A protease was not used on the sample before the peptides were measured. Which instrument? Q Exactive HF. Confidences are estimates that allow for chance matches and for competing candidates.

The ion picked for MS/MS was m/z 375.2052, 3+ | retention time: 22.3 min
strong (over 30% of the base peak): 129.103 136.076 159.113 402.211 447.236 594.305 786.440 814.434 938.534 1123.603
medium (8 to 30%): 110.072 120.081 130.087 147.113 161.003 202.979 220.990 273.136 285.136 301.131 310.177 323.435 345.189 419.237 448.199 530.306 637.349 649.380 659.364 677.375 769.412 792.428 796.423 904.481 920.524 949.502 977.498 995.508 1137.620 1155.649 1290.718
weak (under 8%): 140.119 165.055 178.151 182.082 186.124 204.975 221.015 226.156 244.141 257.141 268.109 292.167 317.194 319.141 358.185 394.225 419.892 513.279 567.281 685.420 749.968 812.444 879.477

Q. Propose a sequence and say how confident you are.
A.
  RSTGKFHYK - 0.99

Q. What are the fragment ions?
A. 147.11 -> y1; 310.18 -> y2; 447.24 -> y3; 594.31 -> y4; 244.14 -> b2; 345.19 -> b3; 402.21 -> b4; 530.31 -> b5; 677.38 -> b6; 814.43 -> b7; 977.50 -> b8; 129.10 -> y1-H2O; 130.09 -> y1-NH3; 292.17 -> y2-H2O; 513.28 -> b5-NH3; 257.14 -> b5-NH3 2+; 659.36 -> b6-H2O; 796.42 -> b7-H2O; 317.19 -> a3; 649.38 -> a6; 786.44 -> a7; 949.50 -> a8; 1123.60 -> parent; 186.12 -> internal GK; 273.14 -> internal HY-CO; 285.14 -> internal FH; 301.13 -> internal HY; 448.20 -> internal FHY; 110.07 -> imm. H; 120.08 -> imm. F; 136.08 -> imm. Y